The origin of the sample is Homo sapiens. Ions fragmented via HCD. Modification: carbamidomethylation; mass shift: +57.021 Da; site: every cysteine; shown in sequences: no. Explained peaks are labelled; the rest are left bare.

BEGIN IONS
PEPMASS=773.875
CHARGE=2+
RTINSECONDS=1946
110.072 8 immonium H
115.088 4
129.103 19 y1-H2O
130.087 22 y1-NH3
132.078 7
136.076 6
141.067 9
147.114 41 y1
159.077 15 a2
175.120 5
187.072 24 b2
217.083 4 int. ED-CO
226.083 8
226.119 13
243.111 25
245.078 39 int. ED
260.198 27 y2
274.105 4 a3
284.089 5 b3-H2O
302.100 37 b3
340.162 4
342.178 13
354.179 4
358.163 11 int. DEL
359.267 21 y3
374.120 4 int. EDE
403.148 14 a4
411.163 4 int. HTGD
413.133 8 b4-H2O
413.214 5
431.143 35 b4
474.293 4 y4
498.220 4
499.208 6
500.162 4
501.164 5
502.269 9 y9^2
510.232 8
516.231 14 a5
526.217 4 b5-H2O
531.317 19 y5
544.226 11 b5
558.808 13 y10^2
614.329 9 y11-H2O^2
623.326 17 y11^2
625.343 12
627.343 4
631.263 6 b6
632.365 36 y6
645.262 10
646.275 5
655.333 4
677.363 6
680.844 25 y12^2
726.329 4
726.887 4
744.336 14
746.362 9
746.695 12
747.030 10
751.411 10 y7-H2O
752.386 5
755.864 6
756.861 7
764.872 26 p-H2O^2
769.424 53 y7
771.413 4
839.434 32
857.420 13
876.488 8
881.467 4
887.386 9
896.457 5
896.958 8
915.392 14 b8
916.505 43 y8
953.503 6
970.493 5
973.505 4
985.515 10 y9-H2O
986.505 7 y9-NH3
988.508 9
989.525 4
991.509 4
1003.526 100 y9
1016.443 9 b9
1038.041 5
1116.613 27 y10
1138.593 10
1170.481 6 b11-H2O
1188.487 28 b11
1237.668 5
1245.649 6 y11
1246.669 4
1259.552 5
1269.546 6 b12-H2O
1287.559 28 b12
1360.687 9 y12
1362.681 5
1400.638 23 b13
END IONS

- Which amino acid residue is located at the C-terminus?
  Lysine, i.e. K.

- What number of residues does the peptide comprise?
  It has 14 residues.

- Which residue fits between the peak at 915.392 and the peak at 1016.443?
  It works out to 101.051, which fits threonine (T) (residue mass 101.048).

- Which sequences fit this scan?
  GEDELSFHTGDVLK [very strong, 99%]